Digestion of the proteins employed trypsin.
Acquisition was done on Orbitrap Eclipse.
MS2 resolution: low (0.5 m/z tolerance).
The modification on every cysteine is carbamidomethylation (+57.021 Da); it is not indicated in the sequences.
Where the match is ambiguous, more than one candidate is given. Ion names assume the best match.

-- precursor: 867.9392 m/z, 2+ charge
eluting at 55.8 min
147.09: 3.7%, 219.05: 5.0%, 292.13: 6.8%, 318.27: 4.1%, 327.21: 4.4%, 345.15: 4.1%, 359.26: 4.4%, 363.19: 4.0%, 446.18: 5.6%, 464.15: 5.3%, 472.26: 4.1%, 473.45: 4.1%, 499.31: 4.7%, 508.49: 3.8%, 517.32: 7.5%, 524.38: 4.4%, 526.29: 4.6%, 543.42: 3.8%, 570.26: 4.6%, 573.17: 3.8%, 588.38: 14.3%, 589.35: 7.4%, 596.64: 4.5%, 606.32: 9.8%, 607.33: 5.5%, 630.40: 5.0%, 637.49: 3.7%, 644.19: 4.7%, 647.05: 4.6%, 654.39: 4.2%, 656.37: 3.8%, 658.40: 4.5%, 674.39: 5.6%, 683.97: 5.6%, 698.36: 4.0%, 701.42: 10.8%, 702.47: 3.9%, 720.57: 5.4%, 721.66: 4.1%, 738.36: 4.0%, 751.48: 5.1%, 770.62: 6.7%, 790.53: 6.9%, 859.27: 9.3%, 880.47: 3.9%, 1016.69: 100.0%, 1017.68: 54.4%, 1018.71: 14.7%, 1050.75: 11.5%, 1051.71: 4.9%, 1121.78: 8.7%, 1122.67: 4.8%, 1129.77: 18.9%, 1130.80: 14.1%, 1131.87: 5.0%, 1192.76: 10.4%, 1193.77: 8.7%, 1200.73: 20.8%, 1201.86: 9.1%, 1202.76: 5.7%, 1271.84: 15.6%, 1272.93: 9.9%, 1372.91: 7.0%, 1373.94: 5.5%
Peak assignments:
| m/z | ion |
|---|---|
| 359.26 | y3 +ALR |
| 790.53 | y8 |
| 1016.69 | y10 +PE |
| 1129.77 | y11 +L |
| 1200.73 | y12 +A |
| 1271.84 | y13 +A |
| 1372.91 | y14 +T |
| 292.13 | b3 +GSM[+15.9949] |
| 363.19 | b4 +A |
| 464.15 | b5 +T |
| 606.32 | b7 +AA |
| 345.15 | b4-H2O |
| 446.18 | b5-H2O |
| 517.32 | b6-H2O |
| 588.38 | b7-H2O |
| 701.42 | b8-H2O |
| 859.27 | prec-H2O++ |
| 1017.68 | y10 M+1 |
| 1130.80 | y11 M+1 |
| 1201.86 | y12 M+1 |
| 1272.93 | y13 M+1 |
| 1373.94 | y14 M+1 |
Best match: GSM[+15.9949]ATAALPESGSSLALR (almost certain, 99%)
Modified residues: oxidation on M3 | Chemical formula: C71H123N21O27S | Bonds covered: 8 of 17 | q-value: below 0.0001 | Neutral mass: 1733.864 Da